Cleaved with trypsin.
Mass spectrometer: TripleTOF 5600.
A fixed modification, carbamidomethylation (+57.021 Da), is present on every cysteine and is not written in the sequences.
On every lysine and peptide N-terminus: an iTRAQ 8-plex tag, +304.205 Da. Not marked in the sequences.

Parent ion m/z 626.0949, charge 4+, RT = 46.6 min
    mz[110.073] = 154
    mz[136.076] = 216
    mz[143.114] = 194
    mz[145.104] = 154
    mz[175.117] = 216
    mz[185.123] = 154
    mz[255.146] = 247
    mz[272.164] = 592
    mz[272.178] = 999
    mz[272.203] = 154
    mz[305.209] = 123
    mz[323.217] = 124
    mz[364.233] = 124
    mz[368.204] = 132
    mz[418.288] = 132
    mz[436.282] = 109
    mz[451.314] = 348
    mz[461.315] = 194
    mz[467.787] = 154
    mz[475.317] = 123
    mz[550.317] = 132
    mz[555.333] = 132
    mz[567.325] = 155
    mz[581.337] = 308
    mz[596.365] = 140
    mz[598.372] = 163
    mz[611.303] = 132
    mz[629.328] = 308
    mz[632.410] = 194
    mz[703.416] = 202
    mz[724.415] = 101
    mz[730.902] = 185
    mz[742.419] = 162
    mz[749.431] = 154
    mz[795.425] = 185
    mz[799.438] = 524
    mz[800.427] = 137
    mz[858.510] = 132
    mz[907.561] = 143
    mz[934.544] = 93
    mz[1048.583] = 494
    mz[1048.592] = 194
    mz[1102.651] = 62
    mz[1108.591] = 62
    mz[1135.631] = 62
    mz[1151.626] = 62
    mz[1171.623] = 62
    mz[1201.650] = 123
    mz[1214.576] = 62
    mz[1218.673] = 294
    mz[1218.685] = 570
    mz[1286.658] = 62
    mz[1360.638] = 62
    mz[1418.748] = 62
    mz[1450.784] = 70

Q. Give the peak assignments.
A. y1 +R 175.12 | y5 629.33 | y6 +I 742.42 | y7 +G 799.44 | b1 +R 461.32 | b5 934.54 | b6 +N 1048.58 | b7++ +L 581.34 | b8 +G 1218.69 | b10++ +LE 730.90 | b11++ +E 795.43 | y2-NH3 255.15 | y5-H2O 611.30 | b8-NH3 1201.65

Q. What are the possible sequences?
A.
#1 RPFTQNLGLEELGIELDPR [99%]

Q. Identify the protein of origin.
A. Dihydrolipoyl dehydrogenase (DLD, A0ABI7X6D9), residues 316 to 334.